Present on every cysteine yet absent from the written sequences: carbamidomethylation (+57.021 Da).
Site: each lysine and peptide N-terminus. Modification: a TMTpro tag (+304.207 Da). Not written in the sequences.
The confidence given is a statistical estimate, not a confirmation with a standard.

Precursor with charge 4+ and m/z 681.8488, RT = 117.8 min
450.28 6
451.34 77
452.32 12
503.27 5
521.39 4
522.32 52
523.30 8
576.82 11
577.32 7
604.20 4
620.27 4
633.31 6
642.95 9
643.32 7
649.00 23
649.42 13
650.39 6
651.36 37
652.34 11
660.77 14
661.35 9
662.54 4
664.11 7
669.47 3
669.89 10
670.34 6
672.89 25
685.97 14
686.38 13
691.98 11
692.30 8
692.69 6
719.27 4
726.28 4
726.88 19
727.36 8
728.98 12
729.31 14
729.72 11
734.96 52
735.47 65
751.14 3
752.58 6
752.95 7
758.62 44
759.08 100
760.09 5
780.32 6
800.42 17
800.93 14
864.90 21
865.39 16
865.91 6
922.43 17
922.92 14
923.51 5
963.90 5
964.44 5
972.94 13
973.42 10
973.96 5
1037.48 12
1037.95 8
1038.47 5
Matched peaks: 451.34: y1 | 522.32: y2 | 651.36: y3 | 864.90: b12++ | 726.88: b10++ | 800.42: b11++ | 922.43: b13++ | 660.77: b9-H2O++ | 972.94: b14++ | 452.32: y1 iso1 | 1037.48: b15++ | 576.82: b7++ | 652.34: y3 iso1 | 669.89: b9++ | 523.30: y2 iso1 | 780.32: y4
Leading candidate: LYHSEAFSVNFEDTEEAK, probability 0.99
Modified residues: only the fixed ones | Chemical formula: C110[13C]14H184N24[15N]4O40 | Explained intensity: 35% | Backbone bonds with an ion: 10 of 17 | Precursor neutral mass: 2723.366 Da

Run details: The sample under study is from Macaca mulatta. The protease used was trypsin. Note that the instrument was Orbitrap Fusion. Fragment tolerance: 0.5 m/z.